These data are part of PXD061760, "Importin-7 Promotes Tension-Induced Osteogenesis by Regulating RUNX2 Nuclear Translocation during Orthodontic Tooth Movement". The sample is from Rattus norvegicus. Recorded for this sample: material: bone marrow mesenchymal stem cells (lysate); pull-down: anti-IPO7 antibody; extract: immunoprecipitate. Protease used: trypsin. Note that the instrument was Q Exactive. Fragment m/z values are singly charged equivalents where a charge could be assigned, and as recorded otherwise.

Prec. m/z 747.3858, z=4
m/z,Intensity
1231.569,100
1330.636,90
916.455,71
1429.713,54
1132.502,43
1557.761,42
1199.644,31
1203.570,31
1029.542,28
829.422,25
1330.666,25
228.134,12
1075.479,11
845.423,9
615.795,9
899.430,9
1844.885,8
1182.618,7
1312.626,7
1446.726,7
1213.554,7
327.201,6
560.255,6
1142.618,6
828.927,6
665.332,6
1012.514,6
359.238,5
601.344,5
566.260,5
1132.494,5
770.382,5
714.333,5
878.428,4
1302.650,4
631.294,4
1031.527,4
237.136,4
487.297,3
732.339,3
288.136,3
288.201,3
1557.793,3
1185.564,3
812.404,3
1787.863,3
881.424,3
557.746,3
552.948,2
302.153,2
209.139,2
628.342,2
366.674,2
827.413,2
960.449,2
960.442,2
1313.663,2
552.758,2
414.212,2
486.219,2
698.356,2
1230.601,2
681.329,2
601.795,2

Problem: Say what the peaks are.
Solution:
209.139: a2
228.134: int. VQ
237.136: b2
288.136: int. VMG
288.201: y2
302.153: int. MGL
327.201: int. VVQ
359.238: y3
366.674: b7²⁺
414.212: b8-H2O²⁺
487.297: y4
552.948: b16³⁺
557.746: b11-H2O²⁺
560.255: b5
601.344: y5
631.294: b6
698.356: y6-NH3
714.333: b7-H2O
732.339: b7
770.382: b15-H2O²⁺
812.404: y7-NH3
827.413: b8-H2O
828.927: b16²⁺
829.422: y7
845.423: b8
899.430: y8-NH3
916.455: y8
960.449: b9
1012.514: y9-NH3
1029.542: y9
1075.479: b10
1132.502: b11
1142.618: y10
1182.618: y11-NH3
1199.644: y11
1203.570: a12
1213.554: b12-H2O
1231.569: b12
1312.626: b13-H2O
1313.663: y12-NH3
1330.636: b13
1429.713: b14
1557.761: b15
1557.793: y14
1787.863: b17
1844.885: b18

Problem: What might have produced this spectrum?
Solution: HVDAHATLN[+0.9840]DGVVVQVMGLLSNNNQALR
Estimated confidence: almost certain